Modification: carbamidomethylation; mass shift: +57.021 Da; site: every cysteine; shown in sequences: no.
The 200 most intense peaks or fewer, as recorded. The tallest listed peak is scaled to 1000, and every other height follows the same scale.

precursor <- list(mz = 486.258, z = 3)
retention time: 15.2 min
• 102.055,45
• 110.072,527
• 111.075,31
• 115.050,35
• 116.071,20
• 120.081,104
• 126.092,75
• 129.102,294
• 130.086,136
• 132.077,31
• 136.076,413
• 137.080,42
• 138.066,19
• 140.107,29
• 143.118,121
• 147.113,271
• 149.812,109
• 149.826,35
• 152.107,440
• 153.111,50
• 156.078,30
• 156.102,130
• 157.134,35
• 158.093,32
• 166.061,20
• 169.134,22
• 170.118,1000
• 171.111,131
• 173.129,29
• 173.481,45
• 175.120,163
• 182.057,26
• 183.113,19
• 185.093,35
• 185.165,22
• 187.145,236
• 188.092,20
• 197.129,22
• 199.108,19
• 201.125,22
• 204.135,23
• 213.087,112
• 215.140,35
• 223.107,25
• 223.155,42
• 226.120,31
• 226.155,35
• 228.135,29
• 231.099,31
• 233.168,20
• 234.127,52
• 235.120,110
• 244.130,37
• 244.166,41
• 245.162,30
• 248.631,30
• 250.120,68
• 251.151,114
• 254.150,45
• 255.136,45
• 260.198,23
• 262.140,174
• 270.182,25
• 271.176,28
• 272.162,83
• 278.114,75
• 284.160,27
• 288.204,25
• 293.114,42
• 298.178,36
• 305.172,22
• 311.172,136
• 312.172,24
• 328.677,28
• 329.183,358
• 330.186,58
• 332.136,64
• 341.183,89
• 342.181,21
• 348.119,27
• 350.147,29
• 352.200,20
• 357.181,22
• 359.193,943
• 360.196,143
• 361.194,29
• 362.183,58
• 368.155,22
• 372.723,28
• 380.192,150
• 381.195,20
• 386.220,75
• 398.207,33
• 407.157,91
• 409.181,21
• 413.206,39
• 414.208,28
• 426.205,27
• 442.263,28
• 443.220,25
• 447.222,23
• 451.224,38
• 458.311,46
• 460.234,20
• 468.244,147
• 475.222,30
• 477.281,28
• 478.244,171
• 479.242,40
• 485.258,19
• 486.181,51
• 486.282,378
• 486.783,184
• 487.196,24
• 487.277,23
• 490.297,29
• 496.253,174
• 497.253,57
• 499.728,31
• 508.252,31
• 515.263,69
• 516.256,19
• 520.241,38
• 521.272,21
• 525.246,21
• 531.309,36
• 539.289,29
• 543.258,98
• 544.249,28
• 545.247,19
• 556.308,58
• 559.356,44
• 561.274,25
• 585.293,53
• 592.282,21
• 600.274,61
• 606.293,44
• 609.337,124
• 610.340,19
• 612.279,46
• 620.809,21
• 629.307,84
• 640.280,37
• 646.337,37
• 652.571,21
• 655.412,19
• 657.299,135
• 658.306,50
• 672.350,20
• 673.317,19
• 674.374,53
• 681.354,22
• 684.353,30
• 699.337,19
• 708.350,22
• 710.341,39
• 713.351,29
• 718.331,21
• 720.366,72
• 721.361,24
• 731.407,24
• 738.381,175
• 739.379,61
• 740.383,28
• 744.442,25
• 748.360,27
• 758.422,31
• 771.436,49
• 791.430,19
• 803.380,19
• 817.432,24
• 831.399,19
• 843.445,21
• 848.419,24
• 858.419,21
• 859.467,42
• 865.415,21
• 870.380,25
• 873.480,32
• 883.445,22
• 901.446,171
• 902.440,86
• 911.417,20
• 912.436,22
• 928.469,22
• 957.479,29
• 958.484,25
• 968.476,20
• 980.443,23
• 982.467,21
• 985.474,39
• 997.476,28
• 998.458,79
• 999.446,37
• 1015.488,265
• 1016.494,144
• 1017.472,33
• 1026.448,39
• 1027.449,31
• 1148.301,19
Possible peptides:
1. LGGK(hib)NYELHPDK (fairly confident, 85%)
2. anything else (doubtful, 15%)
Mods: hydroxyisobutyrylation on K4
Molecular formula: C65H101N17O21
Explained intensity: 44%
Cleavages seen: 10 of 11
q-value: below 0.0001
Neutral mass: 1455.752 Da
Residues the ladder does not order: L1-G2
Explained peaks: 102.055 = E immonium, 110.072 = H immonium, 111.075 = H immonium iso1, 129.102 = y1-H2O, 130.086 = y1-NH3, 136.076 = Y immonium, 137.080 = Y immonium iso1, 143.118 = a2, 147.113 = y1, 171.111 = b2, 228.135 = b3, 244.130 = y2-H2O, 248.631 = y4++, 262.140 = y2, 305.172 = y5++, 329.183 = internal GGK(hib), 330.186 = internal GGK(hib) iso1, 341.183 = y3-H2O, 350.147 = internal HPD, 359.193 = y3, 360.196 = y3 iso1, 362.183 = internal ELH-H2O, 380.192 = internal ELH, 381.195 = internal ELH iso1, 407.157 = internal NYE, 442.263 = b4, 451.224 = y7++, 478.244 = y4-H2O, 479.242 = y4-H2O iso1, 496.253 = y4, 497.253 = y4 iso1, 499.728 = y8-NH3++, 508.252 = y8++, 520.241 = internal NYEL, 539.289 = b5-NH3, 543.258 = internal YELH, 556.308 = b5, 609.337 = y5, 610.340 = y5 iso1, 720.366 = y6-H2O, 738.381 = y6, 739.379 = y6 iso1, 740.383 = y6 iso2, 831.399 = b7-NH3, 848.419 = b7, 901.446 = y7, 997.476 = y8-H2O, 998.458 = y8-NH3, 1015.488 = y8, 1016.494 = y8 iso1

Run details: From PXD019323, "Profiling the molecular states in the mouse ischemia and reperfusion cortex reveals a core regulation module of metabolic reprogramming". Derived from Mus musculus. Brain tissue lysed in 8 M urea, reduced, alkylated, trypsin digested; lactylpeptides enriched with pan anti-lactyllysine antibody beads; nanoLC (EASY-nLC 1000, 15 cm C18) on Q Exactive Plus, DDA top 12. Enzymatic digestion was performed using trypsin. The spectra come from Q Exactive Plus, and fragmentation was by HCD.